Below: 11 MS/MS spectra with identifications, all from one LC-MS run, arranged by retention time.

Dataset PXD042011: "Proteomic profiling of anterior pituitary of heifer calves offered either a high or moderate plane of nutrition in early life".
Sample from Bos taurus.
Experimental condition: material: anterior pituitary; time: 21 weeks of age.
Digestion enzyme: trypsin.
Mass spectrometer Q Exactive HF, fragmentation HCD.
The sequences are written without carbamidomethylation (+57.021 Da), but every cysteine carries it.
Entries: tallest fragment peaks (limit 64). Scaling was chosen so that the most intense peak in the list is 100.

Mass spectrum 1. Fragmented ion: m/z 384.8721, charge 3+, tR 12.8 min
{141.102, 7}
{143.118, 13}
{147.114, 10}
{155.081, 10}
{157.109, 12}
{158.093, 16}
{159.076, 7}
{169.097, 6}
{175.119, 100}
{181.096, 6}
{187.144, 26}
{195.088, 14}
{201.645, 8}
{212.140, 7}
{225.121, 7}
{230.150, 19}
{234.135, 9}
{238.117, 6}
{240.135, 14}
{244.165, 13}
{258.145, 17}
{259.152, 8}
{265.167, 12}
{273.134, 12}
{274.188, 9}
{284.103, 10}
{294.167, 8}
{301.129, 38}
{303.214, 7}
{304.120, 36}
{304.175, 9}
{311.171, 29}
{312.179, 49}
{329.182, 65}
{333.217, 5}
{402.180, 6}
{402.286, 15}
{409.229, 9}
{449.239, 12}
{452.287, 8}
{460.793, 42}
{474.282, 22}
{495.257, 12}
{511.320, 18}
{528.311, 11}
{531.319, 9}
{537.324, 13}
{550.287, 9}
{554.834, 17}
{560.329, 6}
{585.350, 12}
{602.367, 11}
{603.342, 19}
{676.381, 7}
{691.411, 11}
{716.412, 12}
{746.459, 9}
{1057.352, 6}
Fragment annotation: 175.119 = y1, 312.179 = y2, 449.239 = y3, 225.121 = y3^2+, 550.287 = y4, 304.175 = b2, 474.282 = b4, 157.109 = y1-18, 158.093 = y1-17, 294.167 = y2-18
Rank 1: RFLGETHHR
Chance of being right: 0.99

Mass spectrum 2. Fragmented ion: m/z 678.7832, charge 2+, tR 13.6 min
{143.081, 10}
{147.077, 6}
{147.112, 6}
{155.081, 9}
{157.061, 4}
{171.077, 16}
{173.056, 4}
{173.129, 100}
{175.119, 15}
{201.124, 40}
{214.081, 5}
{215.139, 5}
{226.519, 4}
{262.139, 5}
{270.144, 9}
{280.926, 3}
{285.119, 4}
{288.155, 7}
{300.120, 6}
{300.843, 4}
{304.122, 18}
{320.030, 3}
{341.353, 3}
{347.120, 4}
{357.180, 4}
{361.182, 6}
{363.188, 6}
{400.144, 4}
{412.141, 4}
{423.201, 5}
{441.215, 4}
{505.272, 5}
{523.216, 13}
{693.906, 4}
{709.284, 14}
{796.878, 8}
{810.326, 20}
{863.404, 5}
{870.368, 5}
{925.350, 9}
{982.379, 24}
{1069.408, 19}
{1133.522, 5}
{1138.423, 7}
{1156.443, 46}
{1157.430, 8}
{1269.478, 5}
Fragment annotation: 147.112 = y1, 262.139 = y2, 363.188 = y3, 523.216 = y4, 709.284 = y6, 810.326 = y7, 925.350 = y8, 982.379 = y9, 1069.408 = y10, 1156.443 = y11, 201.124 = b2, 288.155 = b3, 1138.423 = y11-18, 270.144 = b3-18, 357.180 = b4-18, 173.129 = a2, 173.056 = GD internal, 347.120 = SSGD internal
Rank 1: SLSSGDTGECTDK
Chance of being right: 0.99

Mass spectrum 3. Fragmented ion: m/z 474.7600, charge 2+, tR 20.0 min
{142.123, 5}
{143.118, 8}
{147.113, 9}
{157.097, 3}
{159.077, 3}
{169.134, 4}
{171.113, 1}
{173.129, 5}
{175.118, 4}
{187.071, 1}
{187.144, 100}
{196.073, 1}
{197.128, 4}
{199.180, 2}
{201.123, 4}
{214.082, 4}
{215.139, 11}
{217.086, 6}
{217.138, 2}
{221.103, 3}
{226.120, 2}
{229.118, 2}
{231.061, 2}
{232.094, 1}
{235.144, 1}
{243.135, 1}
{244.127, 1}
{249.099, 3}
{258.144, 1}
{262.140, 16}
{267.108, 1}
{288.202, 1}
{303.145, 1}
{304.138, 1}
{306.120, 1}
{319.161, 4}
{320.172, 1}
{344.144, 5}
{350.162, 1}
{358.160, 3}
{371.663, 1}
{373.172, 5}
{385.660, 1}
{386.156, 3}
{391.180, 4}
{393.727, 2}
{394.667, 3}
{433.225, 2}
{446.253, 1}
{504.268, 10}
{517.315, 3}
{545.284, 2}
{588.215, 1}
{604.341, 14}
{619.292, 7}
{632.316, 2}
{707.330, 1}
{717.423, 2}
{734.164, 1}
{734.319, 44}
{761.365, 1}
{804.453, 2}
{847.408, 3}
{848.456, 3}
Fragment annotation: 175.118 = y1, 288.202 = y2, 517.315 = y4, 604.341 = y5, 717.423 = y6, 804.453 = y7, 446.253 = y8^2+, 232.094 = b3, 393.727 = y7-18^2+, 214.082 = b3-18
Rank 1: GSSLSTQLR
Chance of being right: 0.90

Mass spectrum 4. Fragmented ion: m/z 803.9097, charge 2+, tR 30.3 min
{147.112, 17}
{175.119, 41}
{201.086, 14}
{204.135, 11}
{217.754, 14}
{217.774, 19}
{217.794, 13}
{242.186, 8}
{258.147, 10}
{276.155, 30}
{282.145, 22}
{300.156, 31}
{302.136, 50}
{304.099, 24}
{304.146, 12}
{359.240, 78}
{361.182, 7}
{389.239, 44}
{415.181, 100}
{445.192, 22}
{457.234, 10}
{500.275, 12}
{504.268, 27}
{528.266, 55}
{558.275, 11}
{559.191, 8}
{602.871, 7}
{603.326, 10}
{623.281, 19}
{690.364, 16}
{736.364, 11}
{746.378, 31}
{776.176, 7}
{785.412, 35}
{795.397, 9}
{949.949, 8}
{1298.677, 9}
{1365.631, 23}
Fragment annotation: 147.112 = y1, 204.135 = y2, 623.281 = y6, 736.364 = y7, 1365.631 = y13, 242.186 = b2, 795.397 = precursor-17^2+
Rank 1: LKSEGENIISSNMGK
Chance of being right: 0.90

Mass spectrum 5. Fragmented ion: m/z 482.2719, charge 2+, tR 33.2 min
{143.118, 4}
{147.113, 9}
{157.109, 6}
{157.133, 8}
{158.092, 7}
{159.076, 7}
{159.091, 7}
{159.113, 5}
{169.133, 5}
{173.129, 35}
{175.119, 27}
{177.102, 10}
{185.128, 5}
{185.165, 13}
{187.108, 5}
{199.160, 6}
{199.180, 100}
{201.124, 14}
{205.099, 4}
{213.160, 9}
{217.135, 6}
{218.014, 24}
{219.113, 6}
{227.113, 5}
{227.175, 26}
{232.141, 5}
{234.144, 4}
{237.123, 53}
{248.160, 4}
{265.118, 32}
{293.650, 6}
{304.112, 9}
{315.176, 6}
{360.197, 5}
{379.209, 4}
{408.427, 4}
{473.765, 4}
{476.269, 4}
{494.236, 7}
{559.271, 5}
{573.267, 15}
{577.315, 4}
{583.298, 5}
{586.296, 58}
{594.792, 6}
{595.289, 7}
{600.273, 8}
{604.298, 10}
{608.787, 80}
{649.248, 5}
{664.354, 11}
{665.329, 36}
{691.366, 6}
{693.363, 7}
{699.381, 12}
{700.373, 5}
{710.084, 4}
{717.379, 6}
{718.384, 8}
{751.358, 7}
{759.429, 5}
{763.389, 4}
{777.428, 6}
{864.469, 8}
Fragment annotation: 147.113 = y1, 248.160 = y2, 577.315 = y5, 664.354 = y6, 777.428 = y7, 864.469 = y8, 187.108 = b2, 759.429 = y7-18, 159.113 = a2, 473.765 = precursor-17^2+
Rank 1: VSISSLETK
Chance of being right: 0.90

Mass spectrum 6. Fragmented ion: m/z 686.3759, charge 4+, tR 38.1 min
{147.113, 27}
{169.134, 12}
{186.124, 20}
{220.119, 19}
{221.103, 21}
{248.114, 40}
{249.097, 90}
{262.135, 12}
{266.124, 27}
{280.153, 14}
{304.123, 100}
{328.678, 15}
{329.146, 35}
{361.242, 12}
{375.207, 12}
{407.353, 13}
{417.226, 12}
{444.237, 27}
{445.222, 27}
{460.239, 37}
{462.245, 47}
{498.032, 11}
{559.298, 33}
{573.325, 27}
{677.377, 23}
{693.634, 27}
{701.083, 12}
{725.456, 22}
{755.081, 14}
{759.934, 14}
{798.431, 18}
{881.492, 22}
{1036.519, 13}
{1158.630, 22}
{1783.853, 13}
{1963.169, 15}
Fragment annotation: 147.113 = y1, 361.242 = y3, 725.456 = y7, 759.934 = y15^2+, 266.124 = b2, 462.245 = b4, 559.298 = b5, 280.153 = b5^2+, 328.678 = b6^2+, 248.114 = b2-18, 249.097 = b2-17, 444.237 = b4-18, 445.222 = b4-17
Rank 1: QHPVPPPTQNQNQVRPAGAPGPLTLK
Chance of being right: 0.90

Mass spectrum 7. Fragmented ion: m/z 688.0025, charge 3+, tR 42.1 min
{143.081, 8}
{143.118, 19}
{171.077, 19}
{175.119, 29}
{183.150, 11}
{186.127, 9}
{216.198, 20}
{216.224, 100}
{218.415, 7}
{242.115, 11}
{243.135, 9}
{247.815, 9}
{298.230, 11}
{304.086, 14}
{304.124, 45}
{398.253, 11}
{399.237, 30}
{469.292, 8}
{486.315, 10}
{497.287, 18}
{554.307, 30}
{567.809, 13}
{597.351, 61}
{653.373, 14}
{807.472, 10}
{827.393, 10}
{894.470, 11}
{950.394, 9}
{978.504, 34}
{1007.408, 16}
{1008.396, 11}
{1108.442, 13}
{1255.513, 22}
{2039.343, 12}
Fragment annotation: 175.119 = y1, 950.394 = y7, 1007.408 = y8, 1108.442 = y9, 1255.513 = y10, 398.253 = b4, 469.292 = b5, 597.351 = b6, 807.472 = b8
Rank 1: RGIAAQPLFTGYCEHEGR
Chance of being right: 0.90

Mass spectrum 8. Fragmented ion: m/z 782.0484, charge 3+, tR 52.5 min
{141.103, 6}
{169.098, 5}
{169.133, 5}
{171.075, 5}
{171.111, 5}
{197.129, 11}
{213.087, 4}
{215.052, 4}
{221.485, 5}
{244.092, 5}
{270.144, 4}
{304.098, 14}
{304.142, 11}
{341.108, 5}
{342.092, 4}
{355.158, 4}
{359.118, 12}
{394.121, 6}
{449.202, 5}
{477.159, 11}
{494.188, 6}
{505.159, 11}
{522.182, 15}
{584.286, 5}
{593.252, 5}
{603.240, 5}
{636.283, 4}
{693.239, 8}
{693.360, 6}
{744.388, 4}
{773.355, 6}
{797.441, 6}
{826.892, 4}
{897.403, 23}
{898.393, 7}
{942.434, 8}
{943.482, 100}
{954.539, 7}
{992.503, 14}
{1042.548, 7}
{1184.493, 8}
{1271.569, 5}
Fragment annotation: 584.286 = y5, 897.403 = y8, 449.202 = y8^2+, 1271.569 = y12, 636.283 = y12^2+, 169.098 = b2, 270.144 = b3, 797.441 = b8, 141.103 = a2
Rank 1: APTVETVVLYSGETPSEHDQGK
Chance of being right: 0.90

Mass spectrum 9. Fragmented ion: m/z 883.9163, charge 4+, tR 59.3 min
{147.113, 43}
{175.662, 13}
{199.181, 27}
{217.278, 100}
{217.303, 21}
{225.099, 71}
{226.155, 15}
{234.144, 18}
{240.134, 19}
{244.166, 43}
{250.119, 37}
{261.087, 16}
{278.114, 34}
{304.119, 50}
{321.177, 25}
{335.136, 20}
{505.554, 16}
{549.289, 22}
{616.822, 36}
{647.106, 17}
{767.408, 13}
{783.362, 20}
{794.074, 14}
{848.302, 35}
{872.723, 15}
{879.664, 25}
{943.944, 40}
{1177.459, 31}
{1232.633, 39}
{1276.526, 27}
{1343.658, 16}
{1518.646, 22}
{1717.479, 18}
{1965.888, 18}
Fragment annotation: 147.113 = y1, 234.144 = y2, 321.177 = y3, 549.289 = y5, 1232.633 = y11, 616.822 = y11^2+, 943.944 = y17^2+, 225.099 = b2, 848.302 = b7, 1177.459 = b10, 1276.526 = b11, 1518.646 = b13, 1343.658 = y12-18, 879.664 = precursor-17^4+, 226.155 = KP internal
Rank 1: HSSYEDELSEVLEKPNDQAEPKEVTEEVSSK
Chance of being right: 0.90

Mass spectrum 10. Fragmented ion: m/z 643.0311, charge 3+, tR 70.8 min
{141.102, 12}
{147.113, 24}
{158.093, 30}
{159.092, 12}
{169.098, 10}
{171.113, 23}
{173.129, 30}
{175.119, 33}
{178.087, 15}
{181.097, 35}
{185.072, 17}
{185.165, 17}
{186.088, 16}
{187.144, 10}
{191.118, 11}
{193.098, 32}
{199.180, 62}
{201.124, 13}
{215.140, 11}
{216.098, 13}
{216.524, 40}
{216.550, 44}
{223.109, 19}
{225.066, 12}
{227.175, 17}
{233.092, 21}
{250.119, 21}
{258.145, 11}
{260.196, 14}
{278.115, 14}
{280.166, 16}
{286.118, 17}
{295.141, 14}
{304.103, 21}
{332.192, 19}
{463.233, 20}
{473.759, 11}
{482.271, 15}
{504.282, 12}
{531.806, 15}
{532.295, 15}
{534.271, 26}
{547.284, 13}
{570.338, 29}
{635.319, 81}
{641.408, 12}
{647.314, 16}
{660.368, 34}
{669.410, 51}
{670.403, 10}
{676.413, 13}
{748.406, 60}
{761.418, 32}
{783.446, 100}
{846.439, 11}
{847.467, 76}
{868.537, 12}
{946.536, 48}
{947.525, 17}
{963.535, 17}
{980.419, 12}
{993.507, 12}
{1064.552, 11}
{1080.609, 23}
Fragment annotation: 147.113 = y1, 332.192 = y3, 463.233 = y4, 534.271 = y5, 635.319 = y6, 748.406 = y7, 847.467 = y8, 946.536 = y9, 570.338 = b5, 669.410 = b6, 783.446 = b7, 1080.609 = b10, 258.145 = y2-17, 963.535 = b9-18, 482.271 = b9-18^2+, 531.806 = b10-18^2+, 532.295 = b10-17^2+, 641.408 = a6, 158.093 = GQ-28 internal, 173.129 = TV-28 internal, 186.088 = GQ internal, 187.144 = LT-28 internal, 201.124 = TV internal, 215.140 = LT internal
Rank 1: IRVNSVNPTVVLTAMGQK
Chance of being right: 0.99

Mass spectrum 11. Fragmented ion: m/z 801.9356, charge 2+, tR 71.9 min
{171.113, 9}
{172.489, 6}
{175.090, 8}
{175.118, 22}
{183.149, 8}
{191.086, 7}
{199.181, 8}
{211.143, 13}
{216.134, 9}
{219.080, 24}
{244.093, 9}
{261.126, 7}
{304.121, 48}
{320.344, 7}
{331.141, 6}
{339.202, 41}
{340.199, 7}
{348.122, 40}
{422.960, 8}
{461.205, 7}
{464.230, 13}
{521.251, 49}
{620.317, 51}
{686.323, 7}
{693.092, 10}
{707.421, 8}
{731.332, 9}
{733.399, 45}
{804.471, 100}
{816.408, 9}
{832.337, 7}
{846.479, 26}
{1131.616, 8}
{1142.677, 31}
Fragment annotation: 175.118 = y1, 707.421 = y6, 804.471 = y7, 1142.677 = y10, 219.080 = b2, 348.122 = b3, 461.205 = b4, 191.086 = a2, 339.202 = PLQ internal
Rank 1: SMEIPLQPPPPLQR
Chance of being right: 0.90
Probably mixed in: AMQDAEVSKSDIGEVILVGGMTR, charge 3, m/z 802.74; its peaks: 331.141 = b3, 464.230 = y4, 521.251 = y5, 620.317 = y6, 733.399 = y7, 1131.616 = y11